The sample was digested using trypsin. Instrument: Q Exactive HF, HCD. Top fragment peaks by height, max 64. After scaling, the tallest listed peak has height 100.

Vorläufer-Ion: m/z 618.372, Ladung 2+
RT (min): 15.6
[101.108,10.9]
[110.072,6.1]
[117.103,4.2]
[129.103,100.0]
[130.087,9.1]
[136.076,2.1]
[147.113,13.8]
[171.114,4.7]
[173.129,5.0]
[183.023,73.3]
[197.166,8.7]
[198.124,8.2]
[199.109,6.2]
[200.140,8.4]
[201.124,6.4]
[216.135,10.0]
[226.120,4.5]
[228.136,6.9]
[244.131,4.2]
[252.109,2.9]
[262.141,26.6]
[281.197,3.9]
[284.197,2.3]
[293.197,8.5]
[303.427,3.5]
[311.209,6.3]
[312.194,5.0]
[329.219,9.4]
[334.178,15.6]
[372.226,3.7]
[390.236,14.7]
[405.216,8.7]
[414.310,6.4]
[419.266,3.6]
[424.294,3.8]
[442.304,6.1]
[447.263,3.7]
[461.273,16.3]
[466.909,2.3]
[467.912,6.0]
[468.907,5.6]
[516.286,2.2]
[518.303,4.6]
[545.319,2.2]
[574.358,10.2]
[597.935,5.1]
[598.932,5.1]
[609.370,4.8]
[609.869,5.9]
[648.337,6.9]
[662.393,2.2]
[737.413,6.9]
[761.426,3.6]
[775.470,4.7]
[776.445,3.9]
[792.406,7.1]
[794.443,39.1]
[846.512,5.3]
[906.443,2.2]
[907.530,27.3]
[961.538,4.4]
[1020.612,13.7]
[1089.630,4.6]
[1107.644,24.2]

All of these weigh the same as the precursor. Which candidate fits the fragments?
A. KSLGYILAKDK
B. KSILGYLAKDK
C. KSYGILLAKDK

B = KSILGYLAKDK. Series b and y, matched ions: 15 for A, 17 for B and 13 for C.

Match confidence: 0.99
Assignments: y_1 (147.113) | y_2 (262.141) | y_3 (390.236) | y_4 (461.273) | y_5 (574.358) | y_7 (794.443) | y_8 (907.530) | y_9 (1020.612) | y_10 (1107.644) | b_2 (216.135) | b_3 (329.219) | b_4 (442.304) | b_6 (662.393) | b_7 (775.470) | b_8 (846.512) | b_10 (1089.630) | b_10++ (545.319) | y_1-H2O (129.103) | y_1-NH3 (130.087) | y_2-H2O (244.131) | y_3-H2O (372.226) | b_2-H2O (198.124) | b_2-NH3 (199.109) | b_3-H2O (311.209) | b_3-NH3 (312.194) | b_4-H2O (424.294) | a_1 (101.108) | a_4 (414.310) | parent-H2O++ (609.370) | int(LG) (171.114) | int(SI-CO) (173.129) | int(AK) (200.140) | int(SI) (201.124) | int(ILG) (284.197) | int(LGY) (334.178) | int(GYLA) (405.216) | int(ILGY) (447.263) | imm Y (136.076) | parent-H2O++ iso1 (609.869)